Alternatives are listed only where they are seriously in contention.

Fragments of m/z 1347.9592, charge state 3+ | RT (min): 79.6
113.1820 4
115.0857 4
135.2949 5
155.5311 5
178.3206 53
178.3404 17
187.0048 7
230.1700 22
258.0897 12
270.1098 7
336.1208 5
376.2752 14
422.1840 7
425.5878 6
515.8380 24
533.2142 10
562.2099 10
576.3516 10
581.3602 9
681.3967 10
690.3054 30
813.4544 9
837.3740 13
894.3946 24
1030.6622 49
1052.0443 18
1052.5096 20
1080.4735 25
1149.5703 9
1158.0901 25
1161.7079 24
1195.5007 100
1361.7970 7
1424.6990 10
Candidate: [TMT6plex]-GC[Carbamidomethyl]QDFGWDPC[Carbamidomethyl]FQPDGYEQTYAEMPK[TMT6plex]AEK[TMT6plex]
How sure: 90%
Competing matches: none close
Mods: a TMT 6/10/11-plex tag on the N-terminus, carbamidomethylation on C2, carbamidomethylation on C10, a TMT 6/10/11-plex tag on K25 and a TMT 6/10/11-plex tag on K28 | Elemental formula: C171[13C]12H264N39[15N]3O55S3 | Precursor mass error: -1.7 ppm | Intensity explained: 77% | Bonds covered: 13 of 27 | Protein: Inosine triphosphate pyrophosphatase (ITPA, Q9BY32)
Identified fragments: 376.2752 y1+, 576.3516 y3+, 1030.6622 y5+, 515.8380 y5++, 1161.7079 y6+, 581.3602 y6++, 1361.7970 y8+, 681.3967 y8++, 813.4544 y10++, 1052.0443 y14++, 1158.0901 y16++, 690.3054 b4+, 837.3740 b5+, 894.3946 b6+, 1080.4735 b7+, 1195.5007 b8+, 1149.5703 y16-NH3++, 258.0897 int PC[Carbamidomethyl], 270.1098 int PDG, 336.1208 int DGY, 533.2142 int PC[Carbamidomethyl]FQ, 562.2099 int PDGYE, 230.1700 whole tag

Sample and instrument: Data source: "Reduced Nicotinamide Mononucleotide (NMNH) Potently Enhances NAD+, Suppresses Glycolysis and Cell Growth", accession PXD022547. Sample: Homo sapiens. Recorded for this sample: material: cultured cells. Proteins were digested with trypsin. Acquisition details: instrument Orbitrap Fusion Lumos, fragmentation HCD.